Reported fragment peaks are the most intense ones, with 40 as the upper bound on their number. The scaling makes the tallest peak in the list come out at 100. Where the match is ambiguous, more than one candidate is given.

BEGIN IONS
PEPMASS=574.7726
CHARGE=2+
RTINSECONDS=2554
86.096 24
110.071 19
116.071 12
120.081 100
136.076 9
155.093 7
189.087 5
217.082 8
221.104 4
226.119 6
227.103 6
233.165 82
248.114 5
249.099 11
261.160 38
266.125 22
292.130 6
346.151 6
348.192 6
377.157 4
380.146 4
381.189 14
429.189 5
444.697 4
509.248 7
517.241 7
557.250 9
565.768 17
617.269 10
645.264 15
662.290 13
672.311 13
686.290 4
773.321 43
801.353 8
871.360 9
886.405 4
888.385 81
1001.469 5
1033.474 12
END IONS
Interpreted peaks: 116.07: y1; 381.19: y3; 509.25: y4; 672.31: y5; 801.35: y6; 888.39: y7; 444.70: y7 2+; 1001.47: y8; 261.16: b2; 348.19: b3; 1033.47: b8; 517.24: b8 2+; 226.12: y2-H2O; 227.10: y2-NH3; 871.36: y7-NH3; 233.17: a2; 565.77: precursor-H2O 2+; 189.09: SE-CO internal; 217.08: SE internal; 266.13: QH internal; 292.13: YQ internal; 380.15: SEY internal; 429.19: YQH internal; 557.25: YQHQ internal; 86.10: imm L/I; 110.07: imm H; 120.08: imm F; 136.08: imm Y
Candidates:
1) FLSEYQHQP (99%)
PTMs: none; Share of listed intensity explained: 81%; Bond coverage: 7 of 8; Source protein: Protein HEXIM1 (HEXIM1, O94992); Protein positions: 5-13; Species: Homo sapiens; Measured neutral mass: 1147.531 Da

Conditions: organism=Homo sapiens. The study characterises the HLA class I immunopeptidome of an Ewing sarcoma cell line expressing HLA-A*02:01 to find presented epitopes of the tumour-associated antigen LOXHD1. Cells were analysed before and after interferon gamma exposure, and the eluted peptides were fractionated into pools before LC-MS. Sample conditions: run type: fraction series; strain: SK-N-MC expressing HLA-A*02:01; material: cells; health: Ewing sarcoma; treatment: interferon gamma; dose: 100 IU/mL; time: 24 h; extract: HLA class I peptides (bb7.2 immunoprecipitation); fraction: 4. Was there a digestion step? No, the peptides were measured without protease treatment. The instrument in this experiment was Orbitrap Fusion; ions were fragmented by HCD.